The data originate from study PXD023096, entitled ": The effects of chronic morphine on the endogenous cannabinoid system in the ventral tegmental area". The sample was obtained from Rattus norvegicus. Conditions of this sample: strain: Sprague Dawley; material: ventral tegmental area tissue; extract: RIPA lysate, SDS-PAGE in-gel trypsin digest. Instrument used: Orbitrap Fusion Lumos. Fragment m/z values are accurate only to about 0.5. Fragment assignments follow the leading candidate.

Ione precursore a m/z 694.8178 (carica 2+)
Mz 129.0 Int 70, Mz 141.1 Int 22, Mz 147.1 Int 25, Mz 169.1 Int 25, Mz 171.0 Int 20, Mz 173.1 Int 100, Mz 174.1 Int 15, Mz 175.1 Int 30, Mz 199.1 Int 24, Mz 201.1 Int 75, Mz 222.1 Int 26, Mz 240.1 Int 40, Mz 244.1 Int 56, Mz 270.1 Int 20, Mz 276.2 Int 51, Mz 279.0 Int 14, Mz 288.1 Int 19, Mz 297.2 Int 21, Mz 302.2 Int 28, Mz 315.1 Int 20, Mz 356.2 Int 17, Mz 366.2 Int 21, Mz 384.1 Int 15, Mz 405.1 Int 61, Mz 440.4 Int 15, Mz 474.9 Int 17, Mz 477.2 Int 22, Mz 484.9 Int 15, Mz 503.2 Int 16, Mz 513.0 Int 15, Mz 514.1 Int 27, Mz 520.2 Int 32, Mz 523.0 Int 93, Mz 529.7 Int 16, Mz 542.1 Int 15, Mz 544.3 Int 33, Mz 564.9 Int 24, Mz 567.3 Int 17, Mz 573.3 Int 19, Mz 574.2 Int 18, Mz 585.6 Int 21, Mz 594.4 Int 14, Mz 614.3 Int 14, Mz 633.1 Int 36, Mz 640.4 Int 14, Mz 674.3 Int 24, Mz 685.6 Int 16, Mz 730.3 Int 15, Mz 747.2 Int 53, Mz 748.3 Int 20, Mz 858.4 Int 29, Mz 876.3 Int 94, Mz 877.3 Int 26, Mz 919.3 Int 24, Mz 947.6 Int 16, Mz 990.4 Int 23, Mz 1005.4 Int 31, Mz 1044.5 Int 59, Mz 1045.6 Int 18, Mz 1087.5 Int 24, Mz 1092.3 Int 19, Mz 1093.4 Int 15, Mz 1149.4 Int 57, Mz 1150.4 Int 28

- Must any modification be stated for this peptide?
  Yes, this peptide carries ammonia loss on the N-terminus.

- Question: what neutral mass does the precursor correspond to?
  In daltons, 1387.621, from (m/z − 1.00728) × 2.

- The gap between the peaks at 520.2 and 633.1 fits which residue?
  Here the gap is 112.9, a match for leucine or isoleucine (L/I) with its residue mass of 113.1.

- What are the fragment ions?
  175.1 y1 +R; 276.2 y2 +T; 405.1 y3 +E; 520.2 y4 +D; 633.1 y5 +L; 747.2 y6 +N; 876.3 y7 +E; 1005.4 y8 +E; 1092.3 y9 +S; 1149.4 y10 +G; 240.1 b2 +(-nh3)-QK; 297.2 b3 +G; 384.1 b4 +S; 513.0 b5 +E; 730.3 y6-NH3; 222.1 b2-H2O; 279.0 b3-H2O; 366.2 b4-H2O; 356.2 a4; 503.2 y4-NH3 or y8++; 748.3 y6 iso1; 877.3 y7 iso1; 1093.4 y9 iso1; 1150.4 y10 iso1

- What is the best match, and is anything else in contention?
  #1 (-nh3)-QKGSEENLDETR	99%